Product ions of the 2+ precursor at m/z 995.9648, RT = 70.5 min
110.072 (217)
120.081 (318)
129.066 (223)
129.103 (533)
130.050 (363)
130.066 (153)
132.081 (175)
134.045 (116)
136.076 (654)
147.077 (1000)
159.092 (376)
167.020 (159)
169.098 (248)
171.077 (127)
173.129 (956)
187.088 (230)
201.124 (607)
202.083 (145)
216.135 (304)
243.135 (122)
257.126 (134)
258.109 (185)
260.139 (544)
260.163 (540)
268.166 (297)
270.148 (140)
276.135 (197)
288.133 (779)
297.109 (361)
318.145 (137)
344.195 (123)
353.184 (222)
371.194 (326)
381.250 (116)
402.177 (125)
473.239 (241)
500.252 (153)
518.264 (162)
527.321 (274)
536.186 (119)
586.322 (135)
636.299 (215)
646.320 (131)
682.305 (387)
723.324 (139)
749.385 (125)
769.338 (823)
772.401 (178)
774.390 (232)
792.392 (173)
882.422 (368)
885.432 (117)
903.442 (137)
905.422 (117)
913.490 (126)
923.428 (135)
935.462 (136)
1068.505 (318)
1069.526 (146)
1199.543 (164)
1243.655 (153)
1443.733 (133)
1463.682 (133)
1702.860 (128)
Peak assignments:
134.045 y1 +D
297.109 y2 +Y
682.305 y5 +KQE
769.338 y6 +S
882.422 y7 +I
1068.505 y8 +W
1199.543 y9 +M
201.124 b2 +SL
792.392 b7
923.428 b8 +M
270.148 b3-H2O
371.194 b4-H2O
518.264 b5-H2O
646.320 b6-H2O
905.422 b8-H2O
173.129 a2
260.163 a3
216.135 int SK
257.126 int QQ
258.109 int QE
276.135 int FQ
344.195 int SKQ
473.239 int SKQE
120.081 imm. F
136.076 imm. Y
159.092 imm. W
Top hit: SLSTFQQMWISKQEYD (confidence 99%)
Formula: C89H131N21O29S | Calculated monoisotopic mass: 1989.9142 Da | Share of listed intensity explained: 49% | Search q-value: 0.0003 | Neutral mass: 1989.915 Da | Order not shown by the fragments: S1-L2, S3-Q7, K12-E14

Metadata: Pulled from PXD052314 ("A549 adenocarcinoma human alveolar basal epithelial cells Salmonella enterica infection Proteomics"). Organisms in this study: Escherichia coli and Homo sapiens. Sample conditions: strain: A549; material: cells. The peptides were analyzed without enzymatic digestion. Mass spectrometer Orbitrap Exploris 480, fragmentation HCD.